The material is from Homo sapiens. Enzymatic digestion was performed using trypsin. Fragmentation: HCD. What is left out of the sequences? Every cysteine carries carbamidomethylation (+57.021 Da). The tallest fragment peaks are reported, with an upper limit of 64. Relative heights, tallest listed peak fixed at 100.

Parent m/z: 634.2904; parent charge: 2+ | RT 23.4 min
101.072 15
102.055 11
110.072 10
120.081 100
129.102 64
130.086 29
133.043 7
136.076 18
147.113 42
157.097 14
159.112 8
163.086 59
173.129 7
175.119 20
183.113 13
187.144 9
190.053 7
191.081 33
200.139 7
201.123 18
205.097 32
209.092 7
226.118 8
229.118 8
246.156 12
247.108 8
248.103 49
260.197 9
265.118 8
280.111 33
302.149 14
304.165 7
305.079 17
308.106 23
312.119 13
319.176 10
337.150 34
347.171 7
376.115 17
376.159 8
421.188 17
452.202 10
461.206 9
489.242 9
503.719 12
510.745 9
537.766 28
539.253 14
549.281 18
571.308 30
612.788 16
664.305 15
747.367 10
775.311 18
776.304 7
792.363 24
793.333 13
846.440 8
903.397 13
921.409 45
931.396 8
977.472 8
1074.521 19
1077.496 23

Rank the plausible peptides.
[Carbamyl]-FGVEQDRMDK (99%)

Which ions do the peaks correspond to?
F immonium (120.081), y1-H2O (129.102), a1 (163.086), b2 (248.103), y7 (921.409), y1 (147.113), b1 (191.081), y1-NH3 (130.086), y6 (792.363), y9 (1077.496), y4 (549.281), int. VE-CO (201.123), Q immonium (101.072), y5 (664.305), int. GV (157.097), y9++ (539.253), y7-H2O (903.397), b8++ (503.719), E immonium (102.055), a3 (319.176), y7-H2O++ (452.202), y8++ (510.745), y7++ (461.206), int. VE (229.118), b3 (347.171)

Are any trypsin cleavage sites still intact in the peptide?
It contains 1, located after R7.

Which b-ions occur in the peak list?
b1, b2, b3 and b8.

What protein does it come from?
Src substrate cortactin (CTTN, Q14247), residues 88 to 97.

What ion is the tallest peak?
Ion F immonium is the peak at m/z 120.081: the immonium ion of phenylalanine.